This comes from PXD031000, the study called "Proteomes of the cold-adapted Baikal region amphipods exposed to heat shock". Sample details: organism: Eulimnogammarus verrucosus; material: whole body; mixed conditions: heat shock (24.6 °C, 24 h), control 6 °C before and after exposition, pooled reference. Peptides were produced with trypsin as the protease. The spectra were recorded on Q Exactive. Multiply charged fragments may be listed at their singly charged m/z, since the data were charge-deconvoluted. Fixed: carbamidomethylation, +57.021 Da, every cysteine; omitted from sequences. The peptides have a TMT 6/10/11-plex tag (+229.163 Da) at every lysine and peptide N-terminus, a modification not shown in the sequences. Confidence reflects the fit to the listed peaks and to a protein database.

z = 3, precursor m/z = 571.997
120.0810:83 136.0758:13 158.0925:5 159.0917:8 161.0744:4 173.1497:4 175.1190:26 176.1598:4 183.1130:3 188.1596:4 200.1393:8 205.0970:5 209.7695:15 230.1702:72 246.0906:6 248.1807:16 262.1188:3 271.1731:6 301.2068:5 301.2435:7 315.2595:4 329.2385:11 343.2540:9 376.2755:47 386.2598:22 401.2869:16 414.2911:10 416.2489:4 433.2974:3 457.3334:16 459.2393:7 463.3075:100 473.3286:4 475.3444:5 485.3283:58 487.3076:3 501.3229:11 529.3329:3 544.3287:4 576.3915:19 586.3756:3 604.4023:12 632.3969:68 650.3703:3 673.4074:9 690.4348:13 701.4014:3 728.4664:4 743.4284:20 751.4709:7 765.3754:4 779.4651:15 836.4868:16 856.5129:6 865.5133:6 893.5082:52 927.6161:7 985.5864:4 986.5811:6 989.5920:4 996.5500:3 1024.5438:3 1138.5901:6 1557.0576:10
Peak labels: 376.2755 y1; 463.3075 y2; 576.3915 y3; 690.4348 y4; 329.2385 b1; 386.2598 b2; 485.3283 b3; 632.3969 b4; 779.4651 b5; 836.4868 b6; 893.5082 b7; 1024.5438 b8; 1138.5901 b9; 673.4074 y4-NH3; 301.2435 a1; 457.3334 a3; 604.4023 a4; 751.4709 a5; 865.5133 a7; 996.5500 a8; 205.0970 int. FG; 246.0906 int. MN; 262.1188 int. FGG; 120.0810 imm(F); 230.1702 whole tag
Best hit: VGVFFGGMNISK, near certain
Modifications: only the fixed ones
Intensity explained: 70%
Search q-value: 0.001
Order not shown by the fragments: none